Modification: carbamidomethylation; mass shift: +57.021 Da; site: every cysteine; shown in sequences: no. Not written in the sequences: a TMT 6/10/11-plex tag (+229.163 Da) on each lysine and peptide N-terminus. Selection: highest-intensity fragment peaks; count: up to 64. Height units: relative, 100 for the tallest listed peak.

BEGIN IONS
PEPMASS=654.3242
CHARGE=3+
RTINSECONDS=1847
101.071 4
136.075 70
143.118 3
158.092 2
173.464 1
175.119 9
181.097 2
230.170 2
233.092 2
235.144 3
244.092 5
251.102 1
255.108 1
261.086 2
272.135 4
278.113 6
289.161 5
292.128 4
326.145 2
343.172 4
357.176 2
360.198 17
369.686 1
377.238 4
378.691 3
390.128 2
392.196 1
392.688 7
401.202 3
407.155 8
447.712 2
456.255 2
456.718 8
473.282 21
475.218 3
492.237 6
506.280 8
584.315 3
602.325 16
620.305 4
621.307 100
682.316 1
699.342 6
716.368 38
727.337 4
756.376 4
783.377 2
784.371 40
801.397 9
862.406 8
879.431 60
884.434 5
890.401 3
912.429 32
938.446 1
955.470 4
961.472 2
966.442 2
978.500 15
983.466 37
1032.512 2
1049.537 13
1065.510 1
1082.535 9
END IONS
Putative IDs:
- FEDYQAVYNEIANR: 99%
Precursor error: -1.1 ppm
Matched intensity: 88%
Bonds covered: 13 of 13
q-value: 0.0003
Source protein: Peroxidase (CTHT_0054130, G0SBM7)
Organism: Chaetomium thermophilum
Observed mass: 1959.951 Da
Ions assigned:
175.119	y1
289.161	y2
360.198	y3
473.282	y4
602.325	y5
716.368	y6
879.431	y7
978.500	y8
1049.537	y9
377.238	b1
506.280	b2
621.307	b3
784.371	b4
912.429	b5
983.466	b6
1082.535	b7
158.092	y1-NH3
272.135	y2-NH3
343.172	y3-NH3
456.255	y4-NH3
584.315	y5-H2O
699.342	y6-NH3
862.406	y7-NH3
961.472	y8-NH3
1032.512	y9-NH3
966.442	b6-NH3
1065.510	b7-NH3
756.376	a4
884.434	a5
955.470	a6
244.092	int NE
278.113	int YN
292.128	int YQ
357.176	int NEI
407.155	int DYQ
101.071	Imm-Q
136.075	Imm-Y
230.170	whole tag

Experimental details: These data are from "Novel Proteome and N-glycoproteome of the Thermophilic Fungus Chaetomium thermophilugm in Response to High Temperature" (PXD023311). The sample was obtained from Thermochaetoides thermophila. Conditions of this sample: strain: CGMCC 3.17990; material: mycelium; medium: CCM medium; time: 3 days growth; temperature: 30, 50 and 55 °C mixed in one TMT set; fraction: 17. The digesting enzyme was trypsin. Recorded with HCD fragmentation (instrument: Q Exactive Plus).